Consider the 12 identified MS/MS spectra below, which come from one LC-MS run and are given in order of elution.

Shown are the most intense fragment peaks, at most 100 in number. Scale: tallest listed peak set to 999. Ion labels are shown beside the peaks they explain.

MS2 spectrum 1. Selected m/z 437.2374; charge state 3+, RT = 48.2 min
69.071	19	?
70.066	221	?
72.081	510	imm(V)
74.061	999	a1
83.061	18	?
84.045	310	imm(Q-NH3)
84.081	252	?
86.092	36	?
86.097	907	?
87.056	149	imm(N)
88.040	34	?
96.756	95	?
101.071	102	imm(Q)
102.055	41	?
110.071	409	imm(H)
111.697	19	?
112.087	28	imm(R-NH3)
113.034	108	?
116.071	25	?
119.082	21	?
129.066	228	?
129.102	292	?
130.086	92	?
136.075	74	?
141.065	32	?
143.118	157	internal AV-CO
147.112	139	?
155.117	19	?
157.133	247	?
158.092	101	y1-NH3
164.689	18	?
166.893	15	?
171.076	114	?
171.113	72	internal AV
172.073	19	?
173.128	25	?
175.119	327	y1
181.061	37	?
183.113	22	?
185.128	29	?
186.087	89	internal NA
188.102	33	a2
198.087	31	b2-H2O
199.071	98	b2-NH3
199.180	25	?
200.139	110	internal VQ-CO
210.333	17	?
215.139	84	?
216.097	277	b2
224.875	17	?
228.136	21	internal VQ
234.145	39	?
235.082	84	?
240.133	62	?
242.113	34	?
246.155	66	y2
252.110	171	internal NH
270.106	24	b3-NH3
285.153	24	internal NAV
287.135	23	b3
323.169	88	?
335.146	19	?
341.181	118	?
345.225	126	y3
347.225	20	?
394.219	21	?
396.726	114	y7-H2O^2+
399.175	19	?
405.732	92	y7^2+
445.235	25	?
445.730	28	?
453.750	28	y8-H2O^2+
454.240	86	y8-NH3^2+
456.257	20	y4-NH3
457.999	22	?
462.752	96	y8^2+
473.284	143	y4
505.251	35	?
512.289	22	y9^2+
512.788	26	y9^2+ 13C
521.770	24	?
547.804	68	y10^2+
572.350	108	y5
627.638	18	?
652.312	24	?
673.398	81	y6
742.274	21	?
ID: TNAVNHTVQVAR
Match confidence: 99%
Precursor error: +0.4 ppm | Stretches of unproven order: T1-N2

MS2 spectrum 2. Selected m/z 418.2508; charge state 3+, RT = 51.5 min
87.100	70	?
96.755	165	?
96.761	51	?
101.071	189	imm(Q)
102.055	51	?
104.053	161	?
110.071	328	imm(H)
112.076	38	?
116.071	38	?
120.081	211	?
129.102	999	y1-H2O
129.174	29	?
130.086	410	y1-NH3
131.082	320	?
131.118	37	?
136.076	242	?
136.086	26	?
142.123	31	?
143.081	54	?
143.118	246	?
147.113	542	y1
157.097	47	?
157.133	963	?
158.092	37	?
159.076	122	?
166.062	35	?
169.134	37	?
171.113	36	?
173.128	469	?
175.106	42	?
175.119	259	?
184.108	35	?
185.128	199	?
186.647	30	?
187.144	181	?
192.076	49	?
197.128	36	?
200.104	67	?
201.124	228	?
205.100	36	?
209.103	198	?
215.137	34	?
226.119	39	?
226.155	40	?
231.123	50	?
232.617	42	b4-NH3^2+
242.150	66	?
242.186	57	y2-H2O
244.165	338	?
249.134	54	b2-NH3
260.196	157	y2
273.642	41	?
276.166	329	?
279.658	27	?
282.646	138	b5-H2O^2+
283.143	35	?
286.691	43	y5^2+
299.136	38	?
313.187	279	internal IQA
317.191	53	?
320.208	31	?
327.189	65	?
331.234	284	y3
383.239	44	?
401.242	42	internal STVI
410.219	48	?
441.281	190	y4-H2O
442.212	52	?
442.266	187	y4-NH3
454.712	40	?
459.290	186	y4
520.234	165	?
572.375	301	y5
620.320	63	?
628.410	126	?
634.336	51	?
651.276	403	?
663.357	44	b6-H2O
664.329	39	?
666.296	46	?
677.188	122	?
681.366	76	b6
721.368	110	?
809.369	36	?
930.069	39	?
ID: KHQSTVIQALK
Match confidence: 99%
Precursor error: +0.5 ppm | Stretches of unproven order: K1-V6

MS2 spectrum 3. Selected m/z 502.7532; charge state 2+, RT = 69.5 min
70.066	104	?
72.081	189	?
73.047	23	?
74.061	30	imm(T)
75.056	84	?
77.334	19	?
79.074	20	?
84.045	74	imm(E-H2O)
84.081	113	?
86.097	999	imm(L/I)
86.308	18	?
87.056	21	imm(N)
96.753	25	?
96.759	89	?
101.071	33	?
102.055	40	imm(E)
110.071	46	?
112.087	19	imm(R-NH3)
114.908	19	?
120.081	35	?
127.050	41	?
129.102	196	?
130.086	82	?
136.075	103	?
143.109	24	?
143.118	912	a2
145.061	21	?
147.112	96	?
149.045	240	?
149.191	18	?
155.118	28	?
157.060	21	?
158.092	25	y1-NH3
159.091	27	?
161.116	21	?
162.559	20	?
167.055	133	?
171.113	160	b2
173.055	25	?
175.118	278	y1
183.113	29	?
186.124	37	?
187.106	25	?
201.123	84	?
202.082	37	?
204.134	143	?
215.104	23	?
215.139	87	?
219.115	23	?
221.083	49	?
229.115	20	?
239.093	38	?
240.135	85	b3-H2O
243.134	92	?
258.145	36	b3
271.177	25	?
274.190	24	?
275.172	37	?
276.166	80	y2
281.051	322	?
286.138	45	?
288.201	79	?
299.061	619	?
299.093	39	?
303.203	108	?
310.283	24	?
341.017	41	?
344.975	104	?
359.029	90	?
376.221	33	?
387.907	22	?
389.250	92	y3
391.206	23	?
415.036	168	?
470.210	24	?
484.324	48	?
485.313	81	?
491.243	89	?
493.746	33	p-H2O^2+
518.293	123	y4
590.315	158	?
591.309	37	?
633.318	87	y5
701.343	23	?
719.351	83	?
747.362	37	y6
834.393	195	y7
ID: GISNDELTR
Match confidence: 99%
Precursor error: -1.6 ppm | Stretches of unproven order: G1-I2

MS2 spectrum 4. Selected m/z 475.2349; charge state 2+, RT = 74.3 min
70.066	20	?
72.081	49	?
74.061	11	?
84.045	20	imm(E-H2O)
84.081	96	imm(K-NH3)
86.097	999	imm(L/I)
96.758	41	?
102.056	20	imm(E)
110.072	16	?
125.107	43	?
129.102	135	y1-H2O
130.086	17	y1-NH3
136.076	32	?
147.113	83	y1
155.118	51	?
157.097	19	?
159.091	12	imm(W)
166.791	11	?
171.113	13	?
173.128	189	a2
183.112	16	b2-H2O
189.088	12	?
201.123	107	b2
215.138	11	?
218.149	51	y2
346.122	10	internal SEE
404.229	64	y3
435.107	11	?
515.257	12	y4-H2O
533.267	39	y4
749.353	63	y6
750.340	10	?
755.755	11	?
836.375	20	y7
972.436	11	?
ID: LSSEEWAK
Match confidence: 99%
Precursor error: -0.0 ppm | Stretches of unproven order: S3-E4

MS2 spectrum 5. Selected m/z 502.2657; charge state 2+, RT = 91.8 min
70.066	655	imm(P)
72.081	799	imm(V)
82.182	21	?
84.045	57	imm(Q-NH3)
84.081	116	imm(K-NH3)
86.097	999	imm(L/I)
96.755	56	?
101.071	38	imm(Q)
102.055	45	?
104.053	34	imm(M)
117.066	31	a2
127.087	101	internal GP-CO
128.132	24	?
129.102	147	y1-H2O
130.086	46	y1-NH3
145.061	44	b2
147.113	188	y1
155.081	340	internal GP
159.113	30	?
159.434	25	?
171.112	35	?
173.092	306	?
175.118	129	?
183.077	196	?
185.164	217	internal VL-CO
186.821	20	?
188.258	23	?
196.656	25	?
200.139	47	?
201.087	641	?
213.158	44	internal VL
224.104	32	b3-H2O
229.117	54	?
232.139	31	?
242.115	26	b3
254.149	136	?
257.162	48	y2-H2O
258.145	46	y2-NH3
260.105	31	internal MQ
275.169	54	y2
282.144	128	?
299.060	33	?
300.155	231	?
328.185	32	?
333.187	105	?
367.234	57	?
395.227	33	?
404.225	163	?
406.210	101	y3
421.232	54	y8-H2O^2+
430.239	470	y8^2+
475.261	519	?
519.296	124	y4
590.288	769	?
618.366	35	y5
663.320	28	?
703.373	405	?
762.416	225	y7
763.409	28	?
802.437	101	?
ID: SGPGSVLMQK
Match confidence: 99%
Precursor error: +0.0 ppm | Stretches of unproven order: S1-G2, G4-S5

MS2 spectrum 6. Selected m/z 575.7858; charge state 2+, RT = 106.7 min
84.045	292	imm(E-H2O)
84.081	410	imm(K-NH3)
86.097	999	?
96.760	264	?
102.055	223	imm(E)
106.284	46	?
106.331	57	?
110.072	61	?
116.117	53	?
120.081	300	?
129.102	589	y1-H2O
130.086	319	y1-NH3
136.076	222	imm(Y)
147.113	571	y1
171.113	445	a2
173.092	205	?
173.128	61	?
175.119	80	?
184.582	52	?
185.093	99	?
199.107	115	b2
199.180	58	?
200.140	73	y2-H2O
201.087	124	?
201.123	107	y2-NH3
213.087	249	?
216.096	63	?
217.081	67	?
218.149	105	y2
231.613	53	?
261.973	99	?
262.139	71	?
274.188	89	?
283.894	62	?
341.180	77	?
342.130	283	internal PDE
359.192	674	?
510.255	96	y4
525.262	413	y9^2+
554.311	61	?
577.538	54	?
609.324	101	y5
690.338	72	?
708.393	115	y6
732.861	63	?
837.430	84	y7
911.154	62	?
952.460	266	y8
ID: TPDEVVEYAK
Match confidence: 99%
Precursor error: +1.5 ppm | Stretches of unproven order: E7-Y8

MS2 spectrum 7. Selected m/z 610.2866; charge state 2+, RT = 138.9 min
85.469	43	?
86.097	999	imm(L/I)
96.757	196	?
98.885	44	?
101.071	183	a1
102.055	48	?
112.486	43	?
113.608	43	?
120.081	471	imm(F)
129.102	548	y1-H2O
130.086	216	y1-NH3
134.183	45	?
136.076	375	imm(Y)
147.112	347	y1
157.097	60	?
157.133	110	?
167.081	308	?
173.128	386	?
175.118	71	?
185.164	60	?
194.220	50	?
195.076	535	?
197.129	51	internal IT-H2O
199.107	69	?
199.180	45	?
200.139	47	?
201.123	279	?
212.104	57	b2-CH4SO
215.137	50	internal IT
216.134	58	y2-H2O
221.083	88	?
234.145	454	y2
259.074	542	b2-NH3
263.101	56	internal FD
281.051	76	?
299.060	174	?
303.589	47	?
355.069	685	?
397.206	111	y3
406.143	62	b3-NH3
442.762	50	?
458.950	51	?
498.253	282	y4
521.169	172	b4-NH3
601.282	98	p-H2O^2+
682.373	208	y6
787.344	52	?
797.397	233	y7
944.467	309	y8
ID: QM[Oxidation]FDAITYSK
Match confidence: 99%
Precursor error: -0.4 ppm | Stretches of unproven order: Q1-M2, A5-I6

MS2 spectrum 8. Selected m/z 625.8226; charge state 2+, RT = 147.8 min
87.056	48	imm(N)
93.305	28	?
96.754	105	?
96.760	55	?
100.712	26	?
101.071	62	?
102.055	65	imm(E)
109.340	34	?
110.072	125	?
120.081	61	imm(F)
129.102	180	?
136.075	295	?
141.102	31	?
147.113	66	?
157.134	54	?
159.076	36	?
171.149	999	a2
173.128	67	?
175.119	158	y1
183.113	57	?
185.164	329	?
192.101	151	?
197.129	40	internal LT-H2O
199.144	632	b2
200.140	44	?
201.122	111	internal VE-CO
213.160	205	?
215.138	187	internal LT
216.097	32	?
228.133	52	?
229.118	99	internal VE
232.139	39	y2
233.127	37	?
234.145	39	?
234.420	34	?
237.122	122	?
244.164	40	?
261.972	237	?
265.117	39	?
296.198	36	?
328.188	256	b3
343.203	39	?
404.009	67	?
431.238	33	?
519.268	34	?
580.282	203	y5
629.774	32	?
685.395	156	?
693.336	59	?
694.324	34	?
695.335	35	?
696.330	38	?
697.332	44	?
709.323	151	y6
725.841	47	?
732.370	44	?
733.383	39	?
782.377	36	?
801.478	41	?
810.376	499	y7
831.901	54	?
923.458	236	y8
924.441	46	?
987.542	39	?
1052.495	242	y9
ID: VVELTESNFGR
Match confidence: 99%
Precursor error: +0.3 ppm | Stretches of unproven order: S7-F9

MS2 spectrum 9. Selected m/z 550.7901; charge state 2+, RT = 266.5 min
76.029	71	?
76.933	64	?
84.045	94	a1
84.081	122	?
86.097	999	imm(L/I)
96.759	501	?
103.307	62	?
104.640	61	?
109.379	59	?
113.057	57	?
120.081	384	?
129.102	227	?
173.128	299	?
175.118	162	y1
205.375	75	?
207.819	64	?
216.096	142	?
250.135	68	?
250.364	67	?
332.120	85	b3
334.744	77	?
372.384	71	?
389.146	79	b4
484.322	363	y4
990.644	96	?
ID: [Gln->pyro-Glu]-QYGGLDPLVR
Match confidence: 90%
Precursor error: -0.5 ppm | Stretches of unproven order: Q1-G3, L5-D6, P7-V9

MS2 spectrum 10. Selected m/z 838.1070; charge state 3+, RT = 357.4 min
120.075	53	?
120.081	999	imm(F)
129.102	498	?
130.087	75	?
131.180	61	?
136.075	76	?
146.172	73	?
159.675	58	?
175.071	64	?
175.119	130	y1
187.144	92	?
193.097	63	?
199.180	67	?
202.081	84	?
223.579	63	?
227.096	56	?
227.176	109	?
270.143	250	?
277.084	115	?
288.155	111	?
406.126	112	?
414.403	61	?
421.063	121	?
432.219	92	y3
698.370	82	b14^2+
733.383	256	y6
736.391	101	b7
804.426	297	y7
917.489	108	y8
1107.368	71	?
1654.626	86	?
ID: LVVSHEAPITSGFGAEIASTIQER
Match confidence: 90%
Precursor error: +0.9 ppm | Stretches of unproven order: L1-A7, P8-G14, A15-E16, S19-I21, Q22-E23

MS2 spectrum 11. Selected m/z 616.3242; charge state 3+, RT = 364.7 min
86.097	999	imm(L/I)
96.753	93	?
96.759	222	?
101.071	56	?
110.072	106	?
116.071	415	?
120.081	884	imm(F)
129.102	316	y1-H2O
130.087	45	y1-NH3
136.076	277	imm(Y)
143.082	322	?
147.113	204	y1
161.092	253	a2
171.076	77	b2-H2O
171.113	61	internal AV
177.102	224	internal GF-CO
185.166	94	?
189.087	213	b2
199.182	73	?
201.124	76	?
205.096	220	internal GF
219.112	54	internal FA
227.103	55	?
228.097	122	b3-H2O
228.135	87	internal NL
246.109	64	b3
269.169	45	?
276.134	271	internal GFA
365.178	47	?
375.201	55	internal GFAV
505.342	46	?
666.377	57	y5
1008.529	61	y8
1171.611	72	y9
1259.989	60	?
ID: STGFAVIYDNLDYLKK
Match confidence: 90%
Precursor error: -0.3 ppm | Stretches of unproven order: S1-T2, F4-I7, D9-L11, D12-K15

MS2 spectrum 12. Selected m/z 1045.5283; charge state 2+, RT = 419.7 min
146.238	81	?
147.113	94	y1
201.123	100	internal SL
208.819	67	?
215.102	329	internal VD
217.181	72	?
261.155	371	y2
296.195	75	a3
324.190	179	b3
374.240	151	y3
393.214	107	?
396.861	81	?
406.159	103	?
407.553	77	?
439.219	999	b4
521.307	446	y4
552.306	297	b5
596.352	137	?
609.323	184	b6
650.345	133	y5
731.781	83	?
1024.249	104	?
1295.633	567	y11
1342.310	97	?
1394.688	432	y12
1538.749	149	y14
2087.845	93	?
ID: [Gln->pyro-Glu]-QLVDLGSVDC[Carbamidomethyl]GSLLEFLNK
Match confidence: 99%
Precursor error: +0.9 ppm | Stretches of unproven order: Q1-V3, D9-L14

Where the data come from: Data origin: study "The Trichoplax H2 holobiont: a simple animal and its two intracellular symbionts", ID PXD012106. This one is from Trichoplax sp. H2. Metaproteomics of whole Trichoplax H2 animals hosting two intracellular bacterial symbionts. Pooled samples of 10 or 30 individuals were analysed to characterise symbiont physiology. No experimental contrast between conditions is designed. Experimental condition: material: whole animals. The proteins were cleaved with trypsin. Setup: Q Exactive, HCD.